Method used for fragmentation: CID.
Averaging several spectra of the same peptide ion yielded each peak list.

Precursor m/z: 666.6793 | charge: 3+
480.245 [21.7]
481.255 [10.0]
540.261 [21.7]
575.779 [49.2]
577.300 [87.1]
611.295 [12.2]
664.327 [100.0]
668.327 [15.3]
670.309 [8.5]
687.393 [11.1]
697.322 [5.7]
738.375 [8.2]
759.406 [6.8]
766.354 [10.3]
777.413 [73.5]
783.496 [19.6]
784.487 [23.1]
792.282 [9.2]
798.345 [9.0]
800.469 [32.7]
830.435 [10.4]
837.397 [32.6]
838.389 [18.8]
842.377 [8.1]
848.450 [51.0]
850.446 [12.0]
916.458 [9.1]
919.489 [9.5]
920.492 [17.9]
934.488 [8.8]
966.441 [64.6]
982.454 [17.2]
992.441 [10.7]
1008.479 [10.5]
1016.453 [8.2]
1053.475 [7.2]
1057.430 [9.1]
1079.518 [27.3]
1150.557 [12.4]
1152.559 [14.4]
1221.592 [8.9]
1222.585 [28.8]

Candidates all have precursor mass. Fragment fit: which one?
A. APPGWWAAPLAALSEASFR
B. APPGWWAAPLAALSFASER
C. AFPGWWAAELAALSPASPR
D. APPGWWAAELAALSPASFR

D = APPGWWAAELAALSPASFR.

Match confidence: 0.99
Peak identities:
m/z 480.245: y4
m/z 481.255: y4 isotope
m/z 577.300: y5
m/z 664.327: y6
m/z 759.406: y7-H2O
m/z 766.354: b7
m/z 777.413: y7
m/z 830.435: y8-H2O
m/z 837.397: b8
m/z 838.389: b8 isotope
m/z 848.450: y8
m/z 919.489: y9
m/z 966.441: b9
m/z 1079.518: b10
m/z 1150.557: b11
m/z 1221.592: b12